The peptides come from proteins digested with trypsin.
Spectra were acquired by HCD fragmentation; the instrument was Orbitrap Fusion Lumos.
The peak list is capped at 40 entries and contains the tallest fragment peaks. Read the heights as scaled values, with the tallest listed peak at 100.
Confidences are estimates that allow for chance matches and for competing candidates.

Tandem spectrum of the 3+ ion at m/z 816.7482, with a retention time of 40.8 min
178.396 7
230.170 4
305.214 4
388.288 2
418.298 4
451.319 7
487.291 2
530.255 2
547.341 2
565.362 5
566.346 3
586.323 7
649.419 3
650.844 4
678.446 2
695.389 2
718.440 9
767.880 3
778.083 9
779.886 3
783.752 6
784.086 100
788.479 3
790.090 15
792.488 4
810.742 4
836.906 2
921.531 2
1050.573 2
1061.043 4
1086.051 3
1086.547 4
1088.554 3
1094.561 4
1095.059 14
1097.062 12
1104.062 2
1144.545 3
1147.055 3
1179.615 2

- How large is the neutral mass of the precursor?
  Evaluating 3 × (m/z − 1.00728) gives 2447.223 Da.

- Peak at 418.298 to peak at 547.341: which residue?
  The step is 129.043; glutamate (E) has residue mass 129.043 and matches it.

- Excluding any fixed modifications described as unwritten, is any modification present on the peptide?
  Yes, the peptide is modified: a TMTpro tag on the N-terminus, phosphorylation on S8 and a TMTpro tag on K15.

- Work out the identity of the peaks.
  451.319 -> y1 +K[+304.2071]; 565.362 -> y2 +N; 678.446 -> y3 +L; 792.488 -> y4 +N; 921.531 -> y5 +E; 1050.573 -> y6 +E; 1179.615 -> y7 +E; 418.298 -> b1 +[+304.2071]-L; 547.341 -> b2 +E; 487.291 -> b6^2; 586.323 -> b8-98^2; 650.844 -> b9-98^2; 779.886 -> b11-98^2; 836.906 -> b12-98^2; 784.086 -> p-98^3; 810.742 -> p-18^3; 305.214 -> whole tag

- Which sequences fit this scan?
  [+304.2071]-LEVNGRES[+79.9663]EEENLNK[+304.2071]
Estimated probability: 99%

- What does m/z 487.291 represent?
  The ion b6^2 accounts for m/z 487.291: the first 6 residues (LEVNGR), charge 2+.

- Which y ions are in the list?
  y1, y2, y3, y4, y5, y6 and y7.

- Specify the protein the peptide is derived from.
  Double-stranded RNA-binding protein Staufen homolog 1 (STAU1, O95793), residues 169 to 183.

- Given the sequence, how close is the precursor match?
  Expected m/z 816.7470; deviation +1.5 ppm.